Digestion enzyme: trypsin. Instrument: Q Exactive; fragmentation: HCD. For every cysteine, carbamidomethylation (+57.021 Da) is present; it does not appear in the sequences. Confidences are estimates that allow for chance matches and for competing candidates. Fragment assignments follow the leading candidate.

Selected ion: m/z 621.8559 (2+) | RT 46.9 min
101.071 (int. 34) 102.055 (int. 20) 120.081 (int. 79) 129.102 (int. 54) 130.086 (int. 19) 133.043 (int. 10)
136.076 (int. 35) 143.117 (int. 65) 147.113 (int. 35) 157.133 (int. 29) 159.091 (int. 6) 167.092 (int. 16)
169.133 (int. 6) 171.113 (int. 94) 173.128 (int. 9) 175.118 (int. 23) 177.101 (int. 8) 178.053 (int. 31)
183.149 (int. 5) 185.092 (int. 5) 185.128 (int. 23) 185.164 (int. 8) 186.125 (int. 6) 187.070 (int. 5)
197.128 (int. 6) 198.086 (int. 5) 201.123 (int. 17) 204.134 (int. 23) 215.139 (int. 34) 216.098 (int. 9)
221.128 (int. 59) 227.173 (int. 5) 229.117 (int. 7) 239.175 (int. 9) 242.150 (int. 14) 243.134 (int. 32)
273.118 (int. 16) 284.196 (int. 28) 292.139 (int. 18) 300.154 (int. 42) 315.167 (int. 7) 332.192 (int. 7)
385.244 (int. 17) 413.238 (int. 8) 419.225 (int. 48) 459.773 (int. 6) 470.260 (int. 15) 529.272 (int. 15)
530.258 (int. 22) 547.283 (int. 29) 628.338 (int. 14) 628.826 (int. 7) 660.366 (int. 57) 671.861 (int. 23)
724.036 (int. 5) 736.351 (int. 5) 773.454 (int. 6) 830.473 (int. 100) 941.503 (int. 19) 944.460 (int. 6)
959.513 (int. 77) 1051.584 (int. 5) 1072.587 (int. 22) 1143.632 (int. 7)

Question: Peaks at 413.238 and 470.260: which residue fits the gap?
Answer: The match is glycine (G): gap 57.022, residue mass 57.021.

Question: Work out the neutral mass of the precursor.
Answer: Subtract 1.00728 from the m/z and multiply the result by 2: 1241.697 Da.

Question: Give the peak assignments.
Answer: 101.071 -> imm. Q; 102.055 -> imm. E; 129.102 -> y1-H2O; 130.086 -> y1-NH3; 143.117 -> a2; 147.113 -> y1; 157.133 -> int. AI-CO; 171.113 -> b2; 185.128 -> int. AI; 186.125 -> y2-H2O; 187.070 -> int. EG; 198.086 -> int. QS-H2O; 204.134 -> y2; 215.139 -> int. IE-CO; 216.098 -> int. QS; 227.173 -> int. IL; 242.150 -> int. LQ; 243.134 -> int. IE; 273.118 -> int. SQG; 284.196 -> b3; 300.154 -> int. IEG; 315.167 -> y3-NH3; 332.192 -> y3; 385.244 -> a4; 413.238 -> b4; 419.225 -> y4; 470.260 -> b5; 529.272 -> y5-H2O; 530.258 -> y5-NH3; 547.283 -> y5; 660.366 -> y6; 773.454 -> y7; 830.473 -> y8; 941.503 -> y9-H2O; 959.513 -> y9; 1072.587 -> y10; 1143.632 -> y11

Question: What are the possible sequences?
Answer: VAIEGILQSQGK
Posterior probability: 99%
Alternatives: none close

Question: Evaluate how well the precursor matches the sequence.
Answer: The error is -0.6 ppm, given a calculated m/z of 621.8563.

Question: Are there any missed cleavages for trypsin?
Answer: No missed cleavages.

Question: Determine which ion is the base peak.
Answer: For m/z 830.473, the assignment is y8: the last 8 residues (GILQSQGK), charge 1+.

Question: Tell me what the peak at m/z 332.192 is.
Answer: Peak m/z 332.192 -> y3: the last 3 residues (QGK), charge 1+.